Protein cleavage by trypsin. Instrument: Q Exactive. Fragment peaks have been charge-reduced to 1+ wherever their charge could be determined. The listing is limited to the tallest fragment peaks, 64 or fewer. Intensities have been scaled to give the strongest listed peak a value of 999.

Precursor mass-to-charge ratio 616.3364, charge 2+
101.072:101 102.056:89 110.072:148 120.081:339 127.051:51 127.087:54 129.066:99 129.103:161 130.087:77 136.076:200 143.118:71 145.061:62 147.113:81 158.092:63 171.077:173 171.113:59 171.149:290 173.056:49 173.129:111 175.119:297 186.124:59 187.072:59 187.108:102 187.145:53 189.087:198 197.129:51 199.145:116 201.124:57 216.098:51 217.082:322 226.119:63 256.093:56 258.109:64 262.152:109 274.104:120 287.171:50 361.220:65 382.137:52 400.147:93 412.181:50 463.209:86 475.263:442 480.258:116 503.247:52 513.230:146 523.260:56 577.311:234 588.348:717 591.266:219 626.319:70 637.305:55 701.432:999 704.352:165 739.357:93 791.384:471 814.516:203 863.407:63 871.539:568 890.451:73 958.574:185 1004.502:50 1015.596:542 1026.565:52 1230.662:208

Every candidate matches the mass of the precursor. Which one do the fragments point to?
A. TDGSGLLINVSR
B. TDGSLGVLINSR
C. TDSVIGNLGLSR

The peptide is TDGSGLLINVSR (A). b and y ions that find a matching peak: 12 for A, 8 for B and 4 for C.

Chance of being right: 99%
Annotation: y6 701.432 | y5 588.348 | y8 871.539 | y10 1015.596 | y4 475.263 | b2 217.082 | y1 175.119 | y7 814.516 | a2 189.087 | y9 958.574 | b6-H2O 513.230 | b3 274.104 | y2 262.152 | internal VS 187.108 | b5-H2O 400.147 | internal GL-CO 143.118 | b7-H2O 626.319 | y3 361.220 | y1-NH3 158.092 | internal GS 145.061 | internal GL 171.113 | b3-H2O 256.093 | internal GS-H2O 127.051 | internal DG 173.056